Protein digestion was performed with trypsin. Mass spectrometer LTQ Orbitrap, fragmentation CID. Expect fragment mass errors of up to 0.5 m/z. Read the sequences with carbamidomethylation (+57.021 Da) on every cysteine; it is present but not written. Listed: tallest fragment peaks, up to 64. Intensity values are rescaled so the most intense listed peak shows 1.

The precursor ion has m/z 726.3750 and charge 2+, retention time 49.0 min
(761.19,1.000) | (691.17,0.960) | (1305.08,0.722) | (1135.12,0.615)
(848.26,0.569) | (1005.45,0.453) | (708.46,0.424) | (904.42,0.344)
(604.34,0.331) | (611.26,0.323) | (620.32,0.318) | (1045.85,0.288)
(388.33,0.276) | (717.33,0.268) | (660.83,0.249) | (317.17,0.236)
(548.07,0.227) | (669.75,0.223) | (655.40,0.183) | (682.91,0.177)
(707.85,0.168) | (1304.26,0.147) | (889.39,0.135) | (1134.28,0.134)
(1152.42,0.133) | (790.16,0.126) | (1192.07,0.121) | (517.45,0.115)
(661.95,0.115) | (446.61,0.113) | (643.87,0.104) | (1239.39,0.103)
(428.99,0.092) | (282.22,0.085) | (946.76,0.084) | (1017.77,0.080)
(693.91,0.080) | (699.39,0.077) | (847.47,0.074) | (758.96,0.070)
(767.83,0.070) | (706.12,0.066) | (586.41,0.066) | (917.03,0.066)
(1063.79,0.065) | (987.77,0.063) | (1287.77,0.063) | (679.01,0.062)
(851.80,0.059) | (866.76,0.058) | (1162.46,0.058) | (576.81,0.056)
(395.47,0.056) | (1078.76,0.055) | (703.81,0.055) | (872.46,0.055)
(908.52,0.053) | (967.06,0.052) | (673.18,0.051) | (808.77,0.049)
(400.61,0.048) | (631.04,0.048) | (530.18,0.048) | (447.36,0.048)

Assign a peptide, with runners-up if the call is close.
[Acetyl]-AVSFTNVSSEAGLK - secure

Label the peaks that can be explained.
| m/z | ion |
|---|---|
| 761.19 | b7 |
| 691.17 | y7 |
| 848.26 | b8 |
| 1005.45 | y10 |
| 904.42 | y9 |
| 604.34 | y6 |
| 620.32 | y12++ |
| 388.33 | y4 |
| 717.33 | p-H2O++ |
| 660.83 | y13-H2O++ |
| 317.17 | y3 |
| 548.07 | b5 |
| 669.75 | y13++ |
| 1152.42 | y11 |
| 790.16 | y8 |
| 1239.39 | y12 |
| 428.99 | b4-H2O |
| 576.81 | y11++ |
| 673.18 | y7-H2O |
| 530.18 | b5-H2O |

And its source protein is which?
Elongation factor 1-delta 1 (Os07g0614500, Q40680), residues 2 to 15; the same sequence is also encoded elsewhere (other genes: 1).